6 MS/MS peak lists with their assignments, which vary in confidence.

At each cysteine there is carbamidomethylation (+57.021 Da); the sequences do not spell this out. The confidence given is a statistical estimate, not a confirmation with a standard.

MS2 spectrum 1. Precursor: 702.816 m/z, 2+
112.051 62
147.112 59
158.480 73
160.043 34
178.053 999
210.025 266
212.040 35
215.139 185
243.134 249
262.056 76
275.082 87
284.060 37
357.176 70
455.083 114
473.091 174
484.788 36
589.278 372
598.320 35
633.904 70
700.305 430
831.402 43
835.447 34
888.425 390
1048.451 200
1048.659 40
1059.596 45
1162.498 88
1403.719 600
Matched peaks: -
Candidate: no confident match

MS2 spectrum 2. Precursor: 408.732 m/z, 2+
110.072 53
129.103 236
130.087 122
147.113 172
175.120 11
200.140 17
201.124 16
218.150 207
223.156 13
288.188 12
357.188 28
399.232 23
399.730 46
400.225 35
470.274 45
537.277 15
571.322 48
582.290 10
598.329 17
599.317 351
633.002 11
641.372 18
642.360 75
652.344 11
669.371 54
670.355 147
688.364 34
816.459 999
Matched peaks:
ion	m/z
y1+ +K	147.113
y2+ +A	218.150
b3+ +RAE	357.188
b4+ +L	470.274
b5+ +E	599.317
b6+ +A	670.355
y1-H2O+	129.103
y1-NH3+	130.087
y2-H2O+	200.140
y2-NH3+	201.124
b5-NH3+	582.290
b6-H2O+	652.344
a5+	571.322
a6+	642.360
p-H2O++	399.730
p-NH3++	400.225
p+	816.459
Candidate: RAELEAK
Chance of being right: 0.80

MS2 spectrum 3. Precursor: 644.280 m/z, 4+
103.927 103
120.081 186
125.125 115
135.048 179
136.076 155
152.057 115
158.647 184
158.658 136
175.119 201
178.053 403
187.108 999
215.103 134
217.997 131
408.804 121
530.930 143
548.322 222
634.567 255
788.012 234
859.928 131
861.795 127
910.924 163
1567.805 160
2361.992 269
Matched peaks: -
Candidate: none found

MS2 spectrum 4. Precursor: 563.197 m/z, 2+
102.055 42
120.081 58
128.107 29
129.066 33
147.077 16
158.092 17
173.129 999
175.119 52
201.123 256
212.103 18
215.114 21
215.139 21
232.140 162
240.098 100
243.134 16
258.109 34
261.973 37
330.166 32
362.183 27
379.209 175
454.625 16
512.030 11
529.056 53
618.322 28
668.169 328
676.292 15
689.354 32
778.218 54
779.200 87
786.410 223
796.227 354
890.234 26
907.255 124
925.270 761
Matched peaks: -
Candidate: no reliable match

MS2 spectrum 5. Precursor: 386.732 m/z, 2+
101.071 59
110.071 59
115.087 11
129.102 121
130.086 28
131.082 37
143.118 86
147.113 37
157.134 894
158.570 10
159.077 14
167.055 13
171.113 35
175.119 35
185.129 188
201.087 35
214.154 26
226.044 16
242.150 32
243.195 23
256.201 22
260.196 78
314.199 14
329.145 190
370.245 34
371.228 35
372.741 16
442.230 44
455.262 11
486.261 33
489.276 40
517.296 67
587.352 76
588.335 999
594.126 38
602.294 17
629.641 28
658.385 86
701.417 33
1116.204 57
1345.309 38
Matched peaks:
ion	m/z
y1+ +K	147.113
y2+ +L	260.196
y4+ +EQ	517.296
y5+ +A	588.335
y6+ +I	701.417
b2+ +AI	185.129
y1-H2O+	129.102
y1-NH3+	130.086
y3-H2O+	370.245
y3-NH3+	371.228
a2+	157.134
internal-AE	201.087
internal-QL-CO	214.154
internal-QL	242.150
internal-AEQ	329.145
internal-IAEQ	442.230
Q immonium	101.071
Candidate: AIAEQLK
Chance of being right: 0.85
Cleavages seen: 5 of 6
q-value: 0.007

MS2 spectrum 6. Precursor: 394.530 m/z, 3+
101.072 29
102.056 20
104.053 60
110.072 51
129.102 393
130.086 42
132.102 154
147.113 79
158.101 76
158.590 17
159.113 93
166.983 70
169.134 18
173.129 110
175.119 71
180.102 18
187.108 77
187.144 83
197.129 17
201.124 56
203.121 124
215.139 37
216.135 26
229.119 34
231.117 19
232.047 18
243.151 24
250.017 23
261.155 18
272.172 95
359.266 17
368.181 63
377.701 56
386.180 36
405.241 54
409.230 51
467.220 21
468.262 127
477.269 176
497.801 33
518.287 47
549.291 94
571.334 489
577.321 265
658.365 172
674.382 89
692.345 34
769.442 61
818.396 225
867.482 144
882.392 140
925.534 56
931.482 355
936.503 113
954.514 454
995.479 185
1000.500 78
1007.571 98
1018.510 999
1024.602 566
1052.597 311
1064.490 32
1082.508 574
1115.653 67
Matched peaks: -
Candidate: no reliable match

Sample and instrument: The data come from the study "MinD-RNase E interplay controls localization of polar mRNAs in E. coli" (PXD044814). The sample analysed here came from Escherichia coli. The study asks which proteins localize E. coli mRNAs to the cell poles. Polar transcripts tagged with MS2 binding sites, or an untagged binding-site control, were expressed in a minicell-producing strain. Proteins bound to MS2-GFP were pulled down from purified minicells with anti-GFP and identified by LC-MS/MS. The proteins were cleaved with trypsin. Instrument = Q Exactive Plus. Where isotope peaks gave a fragment's charge, it was converted to its singly charged m/z.